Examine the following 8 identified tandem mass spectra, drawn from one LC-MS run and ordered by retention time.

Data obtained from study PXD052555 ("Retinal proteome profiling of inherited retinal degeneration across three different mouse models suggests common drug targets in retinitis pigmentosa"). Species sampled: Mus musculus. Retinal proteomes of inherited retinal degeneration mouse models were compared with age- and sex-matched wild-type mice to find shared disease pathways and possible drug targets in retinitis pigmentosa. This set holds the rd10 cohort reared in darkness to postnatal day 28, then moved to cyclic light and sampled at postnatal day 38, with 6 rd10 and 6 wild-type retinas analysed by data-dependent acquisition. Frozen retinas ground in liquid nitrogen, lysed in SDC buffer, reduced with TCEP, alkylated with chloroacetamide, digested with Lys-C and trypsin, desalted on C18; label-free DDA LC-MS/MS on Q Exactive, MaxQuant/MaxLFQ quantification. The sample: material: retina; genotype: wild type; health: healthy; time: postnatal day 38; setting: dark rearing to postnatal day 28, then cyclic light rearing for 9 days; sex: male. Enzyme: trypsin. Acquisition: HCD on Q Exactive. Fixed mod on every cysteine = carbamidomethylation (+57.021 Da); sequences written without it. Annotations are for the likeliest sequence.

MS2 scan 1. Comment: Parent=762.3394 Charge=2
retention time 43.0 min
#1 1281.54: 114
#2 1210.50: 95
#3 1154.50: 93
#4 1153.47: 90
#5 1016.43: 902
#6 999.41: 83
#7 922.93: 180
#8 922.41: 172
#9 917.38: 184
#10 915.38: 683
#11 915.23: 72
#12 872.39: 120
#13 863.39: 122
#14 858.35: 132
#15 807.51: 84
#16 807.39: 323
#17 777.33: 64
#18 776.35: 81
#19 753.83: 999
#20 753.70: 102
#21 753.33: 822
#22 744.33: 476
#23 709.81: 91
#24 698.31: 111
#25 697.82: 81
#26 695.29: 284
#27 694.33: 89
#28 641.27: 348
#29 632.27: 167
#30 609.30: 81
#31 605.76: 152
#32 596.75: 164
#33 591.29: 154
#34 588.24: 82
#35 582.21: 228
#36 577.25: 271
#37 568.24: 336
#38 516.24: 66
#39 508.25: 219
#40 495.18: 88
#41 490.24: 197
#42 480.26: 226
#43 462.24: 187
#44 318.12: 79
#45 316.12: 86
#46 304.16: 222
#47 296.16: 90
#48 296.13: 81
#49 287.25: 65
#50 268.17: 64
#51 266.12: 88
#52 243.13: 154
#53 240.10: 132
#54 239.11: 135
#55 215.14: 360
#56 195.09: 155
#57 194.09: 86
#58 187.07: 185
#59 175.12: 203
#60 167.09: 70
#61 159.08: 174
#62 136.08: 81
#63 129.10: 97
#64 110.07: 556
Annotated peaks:
175.12	y1
495.18	y3
582.21	y4
695.29	y5
858.35	y6
915.38	y7
1016.43	y8
1153.47	y9
577.25	y9²⁺
1210.50	y10
605.76	y10²⁺
1281.54	y11
641.27	y11²⁺
697.82	y12²⁺
243.13	b2
508.25	b5
609.30	b6
318.12	y2-NH3
999.41	y8-NH3
568.24	y9-H2O²⁺
596.75	y10-H2O²⁺
632.27	y11-H2O²⁺
296.16	b3-H2O
490.24	b5-H2O
591.29	b6-H2O
215.14	a2
480.26	a5
753.33	parent-H2O²⁺
753.83	parent-NH3²⁺
159.08	internal TG
167.09	internal GH-CO
195.09	internal GH
239.11	internal HT
266.12	internal AGH
110.07	imm. H
136.08	imm. Y
What it could be:
1) ELAGHTGYLSCCR 99%
Chemical formula: C62H98N20O21S2
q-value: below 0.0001
Measured neutral mass: 1522.664 Da

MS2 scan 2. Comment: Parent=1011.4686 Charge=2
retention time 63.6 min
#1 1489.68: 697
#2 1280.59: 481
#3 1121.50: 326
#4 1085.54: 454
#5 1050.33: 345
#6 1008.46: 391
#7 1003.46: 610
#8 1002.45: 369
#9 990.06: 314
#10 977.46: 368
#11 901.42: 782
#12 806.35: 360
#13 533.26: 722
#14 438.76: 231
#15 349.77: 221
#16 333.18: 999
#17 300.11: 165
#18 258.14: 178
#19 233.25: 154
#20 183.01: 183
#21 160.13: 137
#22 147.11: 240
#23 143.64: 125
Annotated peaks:
147.11	y1
333.18	y3
533.26	y5
806.35	y8
901.42	b7
1085.54	b9
1489.68	b13
258.14	y2-H2O
What it could be:
1) LCRVEQDLAMGTDAEGEK 90%
Chemical formula: C81H136N24O32S2
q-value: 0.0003
Measured neutral mass: 2020.923 Da

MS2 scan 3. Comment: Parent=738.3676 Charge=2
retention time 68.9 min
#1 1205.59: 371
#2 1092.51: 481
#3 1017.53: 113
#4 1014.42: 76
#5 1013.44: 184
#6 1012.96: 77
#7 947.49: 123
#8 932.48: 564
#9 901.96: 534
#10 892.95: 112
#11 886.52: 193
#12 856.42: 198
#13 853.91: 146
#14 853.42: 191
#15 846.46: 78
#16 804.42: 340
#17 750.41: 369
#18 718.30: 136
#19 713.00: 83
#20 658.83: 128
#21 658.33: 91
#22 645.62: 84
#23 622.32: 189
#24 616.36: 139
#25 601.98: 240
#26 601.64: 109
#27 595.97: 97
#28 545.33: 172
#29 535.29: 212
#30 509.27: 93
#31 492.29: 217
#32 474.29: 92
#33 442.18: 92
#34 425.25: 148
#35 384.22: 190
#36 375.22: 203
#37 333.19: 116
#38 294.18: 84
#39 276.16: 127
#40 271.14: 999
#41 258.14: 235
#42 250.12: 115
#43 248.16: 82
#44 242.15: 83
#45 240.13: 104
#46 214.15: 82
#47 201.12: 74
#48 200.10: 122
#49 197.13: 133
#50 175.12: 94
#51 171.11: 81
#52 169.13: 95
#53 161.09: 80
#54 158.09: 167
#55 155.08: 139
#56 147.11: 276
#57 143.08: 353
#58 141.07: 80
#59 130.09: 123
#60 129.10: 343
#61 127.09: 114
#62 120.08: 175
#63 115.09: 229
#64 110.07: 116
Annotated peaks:
147.11	y1
276.16	y2
375.22	y3
474.29	y4
545.33	y5
616.36	y6
804.42	y8
932.48	y10
1092.51	y11
1205.59	y12
143.08	b2
271.14	b3
384.22	b4
129.10	y1-H2O
130.09	y1-NH3
258.14	y2-H2O
658.33	y13-H2O²⁺
115.09	a2
171.11	internal AV
200.10	internal AQ
214.15	internal QL-CO
242.15	internal QL
658.83	y13-H2O²⁺ isotope
What it could be:
1) AAQLCGAGMAAVVEK 99%
Chemical formula: C61H106N18O20S2
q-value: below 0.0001
Measured neutral mass: 1474.721 Da

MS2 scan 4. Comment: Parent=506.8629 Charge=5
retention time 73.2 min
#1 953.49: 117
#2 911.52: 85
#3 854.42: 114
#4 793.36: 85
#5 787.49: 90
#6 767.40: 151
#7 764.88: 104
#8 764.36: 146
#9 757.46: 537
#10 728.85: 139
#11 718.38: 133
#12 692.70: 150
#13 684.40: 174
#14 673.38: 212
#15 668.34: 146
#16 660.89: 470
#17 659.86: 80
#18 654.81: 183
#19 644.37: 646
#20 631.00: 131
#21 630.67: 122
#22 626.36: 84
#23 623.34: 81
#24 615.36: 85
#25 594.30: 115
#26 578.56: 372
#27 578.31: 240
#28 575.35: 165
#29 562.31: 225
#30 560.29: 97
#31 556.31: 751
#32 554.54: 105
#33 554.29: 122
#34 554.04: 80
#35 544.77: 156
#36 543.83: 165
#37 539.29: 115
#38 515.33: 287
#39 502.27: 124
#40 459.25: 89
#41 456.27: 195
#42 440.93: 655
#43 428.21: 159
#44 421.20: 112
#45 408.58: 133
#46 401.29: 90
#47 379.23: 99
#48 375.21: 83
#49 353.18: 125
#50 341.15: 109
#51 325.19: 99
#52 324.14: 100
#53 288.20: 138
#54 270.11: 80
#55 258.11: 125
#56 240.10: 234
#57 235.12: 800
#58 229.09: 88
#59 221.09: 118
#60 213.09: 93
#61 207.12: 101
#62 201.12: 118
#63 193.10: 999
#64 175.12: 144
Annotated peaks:
459.25	y4
556.31	y5
684.40	y6
911.52	y9
456.27	y9²⁺
562.31	y11²⁺
375.21	y11³⁺
630.67	y18³⁺
692.70	y19³⁺
221.09	b2
654.81	b11²⁺
193.10	a2
270.11	internal PDG
341.15	internal PDGA
421.20	internal PHW
539.29	internal PARVD
668.34	internal PARVDE
What it could be:
1) GYPHWPARVDEVPDGAVKPPTNK 90%
Chemical formula: C115H172N32O33
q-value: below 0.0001
Measured neutral mass: 2529.278 Da

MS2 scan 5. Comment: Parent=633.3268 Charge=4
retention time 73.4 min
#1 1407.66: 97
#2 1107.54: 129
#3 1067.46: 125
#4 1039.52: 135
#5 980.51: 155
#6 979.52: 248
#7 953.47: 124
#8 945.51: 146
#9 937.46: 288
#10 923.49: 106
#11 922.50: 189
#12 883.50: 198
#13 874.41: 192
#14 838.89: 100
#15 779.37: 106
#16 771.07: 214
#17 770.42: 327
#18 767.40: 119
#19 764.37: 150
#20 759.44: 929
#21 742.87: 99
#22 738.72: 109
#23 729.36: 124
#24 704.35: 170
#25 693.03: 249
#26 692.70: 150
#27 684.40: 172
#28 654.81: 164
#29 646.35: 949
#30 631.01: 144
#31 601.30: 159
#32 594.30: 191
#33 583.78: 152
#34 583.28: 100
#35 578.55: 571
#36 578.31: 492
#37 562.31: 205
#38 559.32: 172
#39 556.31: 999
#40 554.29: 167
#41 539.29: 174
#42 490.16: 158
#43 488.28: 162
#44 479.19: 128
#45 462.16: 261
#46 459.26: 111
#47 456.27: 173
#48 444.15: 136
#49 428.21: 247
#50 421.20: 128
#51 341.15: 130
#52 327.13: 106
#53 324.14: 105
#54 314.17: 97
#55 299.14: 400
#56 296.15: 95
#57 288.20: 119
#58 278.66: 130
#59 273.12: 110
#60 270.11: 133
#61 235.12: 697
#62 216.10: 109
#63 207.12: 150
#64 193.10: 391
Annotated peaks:
459.26	y4
556.31	y5
278.66	y5²⁺
684.40	y6
456.27	y9²⁺
562.31	y11²⁺
945.51	y18²⁺
692.70	y19³⁺
578.31	y21⁴⁺
654.81	b11²⁺
1407.66	b12
704.35	b12²⁺
838.89	b15²⁺
874.41	b16²⁺
583.28	b16³⁺
539.29	y5-NH3
193.10	a2
270.11	internal PDG
341.15	internal PDGA
421.20	internal PHW
578.55	y21⁴⁺ isotope
693.03	y19³⁺ isotope
What it could be:
1) GYPHWPARVDEVPDGAVKPPTNK 90%
Chemical formula: C115H172N32O33
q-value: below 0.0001
Measured neutral mass: 2529.278 Da

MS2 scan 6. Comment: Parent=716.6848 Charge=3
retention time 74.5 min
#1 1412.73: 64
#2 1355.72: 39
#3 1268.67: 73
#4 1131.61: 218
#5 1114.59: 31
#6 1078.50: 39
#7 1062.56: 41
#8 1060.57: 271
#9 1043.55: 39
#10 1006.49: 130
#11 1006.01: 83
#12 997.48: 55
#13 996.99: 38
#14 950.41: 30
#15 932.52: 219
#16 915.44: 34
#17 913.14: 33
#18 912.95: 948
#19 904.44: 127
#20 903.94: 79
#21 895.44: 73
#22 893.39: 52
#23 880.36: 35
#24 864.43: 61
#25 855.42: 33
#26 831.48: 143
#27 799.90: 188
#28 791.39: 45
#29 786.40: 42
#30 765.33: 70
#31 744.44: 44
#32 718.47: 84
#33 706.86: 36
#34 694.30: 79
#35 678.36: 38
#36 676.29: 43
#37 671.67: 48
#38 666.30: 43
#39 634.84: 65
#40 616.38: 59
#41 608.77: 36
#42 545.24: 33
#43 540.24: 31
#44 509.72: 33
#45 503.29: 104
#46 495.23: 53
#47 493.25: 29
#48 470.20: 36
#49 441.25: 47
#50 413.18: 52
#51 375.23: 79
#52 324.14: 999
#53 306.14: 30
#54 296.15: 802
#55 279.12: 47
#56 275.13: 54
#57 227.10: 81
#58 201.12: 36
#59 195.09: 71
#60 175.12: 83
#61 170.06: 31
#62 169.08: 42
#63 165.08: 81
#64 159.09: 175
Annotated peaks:
175.12	y1
375.23	y3
503.29	y4
616.38	y5
744.44	y6
831.48	y7
932.52	y8
1060.57	y9
1131.61	y10
1268.67	y11
634.84	y11²⁺
1355.72	y12
678.36	y12²⁺
1412.73	y13
706.86	y13²⁺
799.90	y14²⁺
864.43	y15²⁺
912.95	y16²⁺
1006.01	y17²⁺
324.14	b2
608.77	b10²⁺
1043.55	y9-NH3
1114.59	y10-NH3
791.39	y14-NH3²⁺
855.42	y15-H2O²⁺
903.94	y16-H2O²⁺
904.44	y16-NH3²⁺
996.99	y17-H2O²⁺
997.48	y17-NH3²⁺
306.14	b2-H2O
694.30	b12-NH3²⁺
296.15	a2
201.12	internal SI
227.10	internal PE
413.18	internal WPE
470.20	internal PEWG
159.09	imm. W
What it could be:
1) HWPEWGSHAQTSQIQSIR 99%
Chemical formula: C95H138N30O28
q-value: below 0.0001
Measured neutral mass: 2147.033 Da

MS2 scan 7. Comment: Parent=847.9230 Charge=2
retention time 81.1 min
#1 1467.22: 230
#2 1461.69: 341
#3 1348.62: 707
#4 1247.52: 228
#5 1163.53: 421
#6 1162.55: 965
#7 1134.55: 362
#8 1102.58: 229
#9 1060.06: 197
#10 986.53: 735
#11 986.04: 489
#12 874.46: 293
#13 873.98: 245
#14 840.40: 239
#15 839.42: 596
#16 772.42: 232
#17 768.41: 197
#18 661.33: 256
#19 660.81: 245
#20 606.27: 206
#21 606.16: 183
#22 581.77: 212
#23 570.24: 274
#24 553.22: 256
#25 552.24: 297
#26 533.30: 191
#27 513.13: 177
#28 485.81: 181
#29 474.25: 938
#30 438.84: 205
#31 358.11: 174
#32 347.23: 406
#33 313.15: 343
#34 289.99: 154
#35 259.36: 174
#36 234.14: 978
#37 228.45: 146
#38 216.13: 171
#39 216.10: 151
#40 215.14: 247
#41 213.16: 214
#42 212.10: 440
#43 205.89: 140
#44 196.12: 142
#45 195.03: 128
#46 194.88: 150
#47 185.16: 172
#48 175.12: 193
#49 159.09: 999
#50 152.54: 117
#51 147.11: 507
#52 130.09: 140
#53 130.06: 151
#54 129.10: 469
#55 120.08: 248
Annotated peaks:
147.11	y1
234.14	y2
347.23	y3
533.30	y4
874.46	b8
1162.55	b11
581.77	b11²⁺
1348.62	b12
1461.69	b13
129.10	y1-H2O
130.09	y1-NH3
216.13	y2-H2O
1134.55	a11
839.42	parent-NH3²⁺
120.08	imm. F
159.09	imm. W
What it could be:
1) ARLNSQGFGCAWLSK 90%
Chemical formula: C74H115N23O21S
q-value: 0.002
Measured neutral mass: 1693.831 Da

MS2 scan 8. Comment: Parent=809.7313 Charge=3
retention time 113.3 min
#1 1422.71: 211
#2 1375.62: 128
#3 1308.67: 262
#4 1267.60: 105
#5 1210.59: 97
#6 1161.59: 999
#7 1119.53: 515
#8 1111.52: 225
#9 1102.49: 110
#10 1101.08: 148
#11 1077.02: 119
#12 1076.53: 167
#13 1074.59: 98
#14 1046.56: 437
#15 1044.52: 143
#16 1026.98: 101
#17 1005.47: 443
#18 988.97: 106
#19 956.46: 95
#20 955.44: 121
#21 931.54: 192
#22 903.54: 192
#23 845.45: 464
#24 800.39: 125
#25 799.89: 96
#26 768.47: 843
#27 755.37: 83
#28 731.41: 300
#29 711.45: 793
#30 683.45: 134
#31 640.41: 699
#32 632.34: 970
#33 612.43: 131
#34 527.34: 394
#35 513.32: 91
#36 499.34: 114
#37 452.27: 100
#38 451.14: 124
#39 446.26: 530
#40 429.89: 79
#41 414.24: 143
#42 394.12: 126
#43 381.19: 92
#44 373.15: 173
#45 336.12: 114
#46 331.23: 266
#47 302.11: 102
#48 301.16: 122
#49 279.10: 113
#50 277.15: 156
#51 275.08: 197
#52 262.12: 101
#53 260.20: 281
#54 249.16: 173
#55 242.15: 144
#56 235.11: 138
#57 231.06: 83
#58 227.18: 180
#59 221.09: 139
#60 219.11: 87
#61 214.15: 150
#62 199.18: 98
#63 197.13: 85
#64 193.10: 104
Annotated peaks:
260.20	y2
331.23	y3
446.26	y4
632.34	y5
731.41	y6
845.45	y7
1005.47	y8
1119.53	y9
301.16	b3
414.24	b4
527.34	b5
640.41	b6
711.45	b7
768.47	b8
931.54	b9
1046.56	b10
1161.59	b11
1308.67	b12
1422.71	b13
1102.49	y9-NH3
499.34	a5
683.45	a7
903.54	a9
193.10	internal GY-CO
199.18	internal LL-CO
221.09	internal GY
227.18	internal LL
231.06	internal DD
242.15	internal LAG
262.12	internal FN
275.08	internal NC
279.10	internal YD
302.11	internal WD
336.12	internal GYD
373.15	internal WDA
394.12	internal YDD
451.14	internal GYDD
What it could be:
1) SGRLLLAGYDDFNCNVWDALK 99%
Chemical formula: C108H163N29O33S
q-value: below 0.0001
Measured neutral mass: 2426.172 Da